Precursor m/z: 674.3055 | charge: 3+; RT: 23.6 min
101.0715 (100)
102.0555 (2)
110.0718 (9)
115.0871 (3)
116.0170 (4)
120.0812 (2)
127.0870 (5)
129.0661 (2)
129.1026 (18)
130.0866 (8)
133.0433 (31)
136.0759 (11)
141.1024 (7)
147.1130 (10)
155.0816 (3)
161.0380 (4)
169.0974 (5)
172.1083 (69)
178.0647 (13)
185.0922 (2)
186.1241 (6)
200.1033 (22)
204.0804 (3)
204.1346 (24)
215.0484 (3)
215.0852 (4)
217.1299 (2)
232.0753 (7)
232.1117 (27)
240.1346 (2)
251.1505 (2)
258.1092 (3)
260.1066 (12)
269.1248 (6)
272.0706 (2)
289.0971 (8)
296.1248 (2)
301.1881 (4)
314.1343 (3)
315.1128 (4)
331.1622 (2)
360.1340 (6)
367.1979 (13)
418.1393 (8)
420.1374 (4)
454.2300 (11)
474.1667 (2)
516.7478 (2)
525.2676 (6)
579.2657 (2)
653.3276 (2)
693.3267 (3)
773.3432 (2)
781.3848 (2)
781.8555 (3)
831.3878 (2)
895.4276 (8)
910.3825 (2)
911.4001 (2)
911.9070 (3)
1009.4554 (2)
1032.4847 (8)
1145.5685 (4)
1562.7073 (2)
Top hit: (+57.02)-AAC(+57.02)VC(+57.02)QELHNQQASYGK
Estimated confidence: 85%
Precursor error: +2.8 ppm
Share of listed intensity explained: 84%
Protein match: Serotransferrin (TF, P27425)
Position in protein: 621-637
Order not fixed by the main ion series: C5-E7
Interpreted peaks:
a1	101.0715
immonium E	102.0555
immonium H	110.0718
b1	129.0661
y1-H2O	129.1026
y1-NH3	130.0866
immonium C(cam)	133.0433
immonium Y	136.0759
y1	147.1130
a2	172.1083
y2-H2O	186.1241
b2	200.1033
internal AC(+57.02)-CO	204.0804
y2	204.1346
internal AC(+57.02)	232.0753
internal C(+57.02)V-CO	232.1117
internal LH	251.1505
internal QE	258.1092
internal C(+57.02)V	260.1066
internal C(+57.02)Q	289.0971
b3	360.1340
y3	367.1979
internal C(+57.02)QE	418.1393
internal C(+57.02)VC(+57.02)	420.1374
y4	454.2300
y9(2+)	516.7478
y5	525.2676
y6	653.3276
y12-NH3(2+)	693.3267
y13-NH3(2+)	773.3432
y7	781.3848
y13(2+)	781.8555
y14(2+)	831.3878
y8	895.4276
y15(2+)	911.4001
y15(2+) M+1	911.9070
y9	1032.4847
y10	1145.5685
y13	1562.7073

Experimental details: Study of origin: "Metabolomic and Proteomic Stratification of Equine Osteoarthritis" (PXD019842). In terms of species, the sample is from Equus caballus. The sample: material: synovial fluid; extract: native (no depletion). The proteins underwent trypsin digestion. Note that the instrument was Q Exactive.